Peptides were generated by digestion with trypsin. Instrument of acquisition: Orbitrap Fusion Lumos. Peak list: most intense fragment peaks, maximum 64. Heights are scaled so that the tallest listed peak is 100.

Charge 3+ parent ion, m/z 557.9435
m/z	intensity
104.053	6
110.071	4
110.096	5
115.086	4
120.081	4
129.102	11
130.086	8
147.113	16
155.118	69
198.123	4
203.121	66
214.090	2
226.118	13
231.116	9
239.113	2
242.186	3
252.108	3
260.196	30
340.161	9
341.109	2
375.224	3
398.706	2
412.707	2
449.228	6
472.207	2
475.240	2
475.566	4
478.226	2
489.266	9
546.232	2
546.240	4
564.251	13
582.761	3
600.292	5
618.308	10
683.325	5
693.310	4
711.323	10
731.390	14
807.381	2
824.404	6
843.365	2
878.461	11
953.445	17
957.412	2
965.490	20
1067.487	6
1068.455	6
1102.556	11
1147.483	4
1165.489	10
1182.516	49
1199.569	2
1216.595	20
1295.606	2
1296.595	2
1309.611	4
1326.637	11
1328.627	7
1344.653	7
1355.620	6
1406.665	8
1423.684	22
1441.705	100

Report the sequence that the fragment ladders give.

The uncharged mass of the precursor at m/z 557.9435 (3+) is 1670.809 Da.

y fragments, read from the C-terminus, starting with one water and one proton (19.018):
y1 147.113: +128.095 = K
y2 260.196: +113.083 = L/I
y3 375.224: +115.028 = D
y4 489.266: +114.042 = N
y5 618.308: +129.042 = E
y6 731.390: +113.082 = L/I
y7 878.461: +147.071 = F
y8 965.490: +87.029 = S
y9 1102.556: +137.066 = H
y10 1216.595: +114.039 = N
y11 1344.653: +128.058 = Q
y12 1441.705: +97.052 = P
Interval from the last y ion to the full peptide (MH+): 230.11 = tentatively M + V, order unknown

Result: (230.11 Da)PQNHSFLENDLK, incomplete where a mass is shown. L stands for leucine or isoleucine, which have the same mass.

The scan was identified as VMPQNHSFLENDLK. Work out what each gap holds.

VM accounts for the 230.11 gap (calc. 230.109).
Calculated mass 1670.809 Da; observed 1670.809 Da.

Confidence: 0.99
Fragment annotation: {"imm(M)": 104.053, "imm(H)": 110.071, "imm(F)": 120.081, "y1-H2O": 129.102, "y1-NH3": 130.086, "y1": 147.113, "internal PQ-CO": 198.123, "a2": 203.121, "internal PQ": 226.118, "b2": 231.116, "y2-H2O": 242.186, "internal NH": 252.108, "y2": 260.196, "internal PQN": 340.161, "y3": 375.224, "internal LEND": 472.207, "y4": 489.266, "internal PQNHS": 564.251, "y5": 618.308, "internal PQNHSF": 711.323, "y6": 731.390, "y7": 878.461, "y8": 965.490, "y9": 1102.556, "y10-NH3": 1199.569, "y10": 1216.595, "y11-H2O": 1326.637, "y11": 1344.653, "y12-H2O": 1423.684, "y12": 1441.705}